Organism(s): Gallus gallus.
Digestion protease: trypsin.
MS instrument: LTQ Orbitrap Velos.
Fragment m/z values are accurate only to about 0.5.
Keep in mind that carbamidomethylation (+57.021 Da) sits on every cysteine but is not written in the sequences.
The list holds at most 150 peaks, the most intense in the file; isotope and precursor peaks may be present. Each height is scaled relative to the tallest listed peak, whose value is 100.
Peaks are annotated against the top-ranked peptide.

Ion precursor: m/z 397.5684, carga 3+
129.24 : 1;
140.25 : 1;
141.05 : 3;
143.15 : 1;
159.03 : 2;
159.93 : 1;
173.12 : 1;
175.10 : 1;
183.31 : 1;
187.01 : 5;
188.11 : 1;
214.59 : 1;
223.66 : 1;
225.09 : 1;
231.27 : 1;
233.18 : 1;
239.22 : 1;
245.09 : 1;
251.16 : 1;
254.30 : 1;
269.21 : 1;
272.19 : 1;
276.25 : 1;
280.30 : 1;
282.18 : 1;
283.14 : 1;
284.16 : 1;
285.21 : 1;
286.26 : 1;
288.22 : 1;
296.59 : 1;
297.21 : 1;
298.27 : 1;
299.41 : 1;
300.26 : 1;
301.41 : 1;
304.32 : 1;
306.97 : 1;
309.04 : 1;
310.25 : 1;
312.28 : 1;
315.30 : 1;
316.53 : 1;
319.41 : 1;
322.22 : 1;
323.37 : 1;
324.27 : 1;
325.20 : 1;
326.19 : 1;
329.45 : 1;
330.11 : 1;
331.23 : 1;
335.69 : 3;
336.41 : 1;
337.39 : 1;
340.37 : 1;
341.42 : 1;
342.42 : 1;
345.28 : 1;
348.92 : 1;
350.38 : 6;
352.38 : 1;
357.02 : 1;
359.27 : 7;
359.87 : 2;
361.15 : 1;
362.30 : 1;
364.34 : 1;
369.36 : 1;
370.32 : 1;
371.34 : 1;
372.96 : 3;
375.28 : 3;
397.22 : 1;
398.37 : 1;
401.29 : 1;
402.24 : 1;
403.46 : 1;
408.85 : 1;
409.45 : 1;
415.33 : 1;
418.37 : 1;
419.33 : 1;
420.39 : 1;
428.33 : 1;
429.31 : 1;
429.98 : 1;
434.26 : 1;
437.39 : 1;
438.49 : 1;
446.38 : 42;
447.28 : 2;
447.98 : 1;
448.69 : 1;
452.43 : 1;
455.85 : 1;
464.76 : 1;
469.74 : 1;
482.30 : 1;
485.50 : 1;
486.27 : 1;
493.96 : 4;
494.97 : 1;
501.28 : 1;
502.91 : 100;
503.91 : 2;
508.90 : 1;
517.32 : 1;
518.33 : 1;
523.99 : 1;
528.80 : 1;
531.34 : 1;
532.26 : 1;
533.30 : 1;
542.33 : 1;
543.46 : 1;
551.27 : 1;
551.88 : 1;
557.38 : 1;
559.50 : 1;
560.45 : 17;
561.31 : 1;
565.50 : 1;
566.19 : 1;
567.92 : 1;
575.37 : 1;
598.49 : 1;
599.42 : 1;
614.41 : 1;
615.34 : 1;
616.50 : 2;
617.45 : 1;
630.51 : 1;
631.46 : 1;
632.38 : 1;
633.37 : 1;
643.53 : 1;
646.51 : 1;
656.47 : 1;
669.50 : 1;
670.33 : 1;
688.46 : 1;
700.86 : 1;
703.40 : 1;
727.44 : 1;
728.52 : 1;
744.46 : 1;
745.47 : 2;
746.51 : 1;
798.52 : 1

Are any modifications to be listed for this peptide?
None.

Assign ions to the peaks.
y9++ 502.91 | y4 or y8++ 446.38 | y10++ 560.45 | b2 187.01 | y9-H2O++ 493.96 | y9+++ 335.69 | y7++ 372.96 | y3 375.28

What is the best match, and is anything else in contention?
1. ADLFKGIASLR, probability 0.99

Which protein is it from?
Leukocyte surface antigen CD47 (CD47, A0A8V0XHV1), residues 90 to 100 (other genes whose proteins hold it: 1).

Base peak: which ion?
The peak at m/z 502.91 is the ion y9++, which here means the last 9 residues (LFKGIASLR), charge 2+.